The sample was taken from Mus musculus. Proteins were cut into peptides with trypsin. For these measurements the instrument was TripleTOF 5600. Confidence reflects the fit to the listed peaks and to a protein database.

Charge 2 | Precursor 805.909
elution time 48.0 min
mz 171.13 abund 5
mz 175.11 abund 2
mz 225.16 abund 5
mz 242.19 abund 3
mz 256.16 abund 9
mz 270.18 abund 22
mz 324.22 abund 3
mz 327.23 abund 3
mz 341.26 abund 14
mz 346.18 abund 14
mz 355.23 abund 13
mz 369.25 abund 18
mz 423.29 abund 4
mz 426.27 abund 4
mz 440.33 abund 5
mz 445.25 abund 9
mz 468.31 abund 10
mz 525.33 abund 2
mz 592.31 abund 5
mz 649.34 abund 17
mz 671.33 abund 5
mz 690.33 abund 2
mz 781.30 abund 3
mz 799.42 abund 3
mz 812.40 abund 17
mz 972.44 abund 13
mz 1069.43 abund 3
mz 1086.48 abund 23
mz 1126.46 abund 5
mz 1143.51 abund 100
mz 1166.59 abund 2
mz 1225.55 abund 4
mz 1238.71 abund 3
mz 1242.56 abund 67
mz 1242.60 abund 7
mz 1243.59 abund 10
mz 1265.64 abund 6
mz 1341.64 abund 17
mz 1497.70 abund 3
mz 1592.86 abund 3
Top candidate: IGVVVGNC[Carbamidomethyl]YGFVGNR
Posterior probability: 0.99
Not ruled out: none close
Modifications: carbamidomethylation on C8 | Matched intensity: 84% | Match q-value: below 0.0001 | Measured neutral mass: 1609.803 Da | Order taken from the database: G2-V3, G13-R15
Peaks accounted for:
mz 171.13 abund 5 <?>
mz 175.11 abund 2 <?>
mz 225.16 abund 5 <?>
mz 242.19 abund 3 <a3>
mz 256.16 abund 9 <internal GVV>
mz 270.18 abund 22 <b3>
mz 324.22 abund 3 <?>
mz 327.23 abund 3 <?>
mz 341.26 abund 14 <a4>
mz 346.18 abund 14 <y3>
mz 355.23 abund 13 <?>
mz 369.25 abund 18 <b4>
mz 423.29 abund 4 <?>
mz 426.27 abund 4 <?>
mz 440.33 abund 5 <?>
mz 445.25 abund 9 <y4>
mz 468.31 abund 10 <b5>
mz 525.33 abund 2 <b6>
mz 592.31 abund 5 <y5>
mz 649.34 abund 17 <y6>
mz 671.33 abund 5 <y12++>
mz 690.33 abund 2 <?>
mz 781.30 abund 3 <?>
mz 799.42 abund 3 <b8>
mz 812.40 abund 17 <y7>
mz 972.44 abund 13 <y8>
mz 1069.43 abund 3 <y9-NH3>
mz 1086.48 abund 23 <y9>
mz 1126.46 abund 5 <y10-NH3>
mz 1143.51 abund 100 <y10>
mz 1166.59 abund 2 <b11>
mz 1225.55 abund 4 <y11-NH3>
mz 1238.71 abund 3 <?>
mz 1242.56 abund 67 <y11>
mz 1242.60 abund 7 <?>
mz 1243.59 abund 10 <?>
mz 1265.64 abund 6 <b12>
mz 1341.64 abund 17 <y12>
mz 1497.70 abund 3 <y14>
mz 1592.86 abund 3 <?>